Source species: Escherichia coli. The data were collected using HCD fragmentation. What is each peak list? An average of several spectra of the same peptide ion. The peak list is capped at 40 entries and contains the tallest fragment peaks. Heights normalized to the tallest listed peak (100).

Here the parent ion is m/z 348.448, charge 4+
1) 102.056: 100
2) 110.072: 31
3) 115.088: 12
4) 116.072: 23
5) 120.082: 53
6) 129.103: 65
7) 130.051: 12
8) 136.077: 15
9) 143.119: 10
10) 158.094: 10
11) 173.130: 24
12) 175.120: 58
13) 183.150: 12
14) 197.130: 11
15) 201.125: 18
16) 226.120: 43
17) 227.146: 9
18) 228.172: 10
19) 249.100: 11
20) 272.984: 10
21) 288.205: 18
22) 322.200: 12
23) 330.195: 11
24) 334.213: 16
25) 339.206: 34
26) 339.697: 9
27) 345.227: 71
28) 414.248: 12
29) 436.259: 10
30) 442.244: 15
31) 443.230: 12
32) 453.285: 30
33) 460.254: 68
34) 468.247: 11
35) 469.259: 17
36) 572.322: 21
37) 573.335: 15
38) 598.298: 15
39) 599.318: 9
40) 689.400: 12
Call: VKGGFTVELN[Deamidated]GIR [0.99]
Molecular formula: C62H103N17O19; Theoretical neutral mass: 1389.7616 Da; Explained intensity: 48%; Bonds covered: 7 of 12; Source protein: Small ribosomal subunit protein bS1 (rpsA, P0AG67); Protein positions: 116-128; Order not shown by the fragments: V1-K2, G3-V7
Labelled peaks:
1) 102.056: 100 = imm. E
2) 110.072: 31 = none
3) 115.088: 12 = none
4) 116.072: 23 = none
5) 120.082: 53 = imm. F
6) 129.103: 65 = none
7) 130.051: 12 = none
8) 136.077: 15 = none
9) 143.119: 10 = none
10) 158.094: 10 = y1-NH3
11) 173.130: 24 = none
12) 175.120: 58 = y1
13) 183.150: 12 = none
14) 197.130: 11 = none
15) 201.125: 18 = none
16) 226.120: 43 = none
17) 227.146: 9 = none
18) 228.172: 10 = b2
19) 249.100: 11 = none
20) 272.984: 10 = none
21) 288.205: 18 = y2
22) 322.200: 12 = none
23) 330.195: 11 = none
24) 334.213: 16 = none
25) 339.206: 34 = none
26) 339.697: 9 = none
27) 345.227: 71 = y3
28) 414.248: 12 = none
29) 436.259: 10 = none
30) 442.244: 15 = y4-H2O
31) 443.230: 12 = y4-NH3
32) 453.285: 30 = none
33) 460.254: 68 = y4
34) 468.247: 11 = none
35) 469.259: 17 = none
36) 572.322: 21 = b6-H2O
37) 573.335: 15 = y5
38) 598.298: 15 = none
39) 599.318: 9 = none
40) 689.400: 12 = b7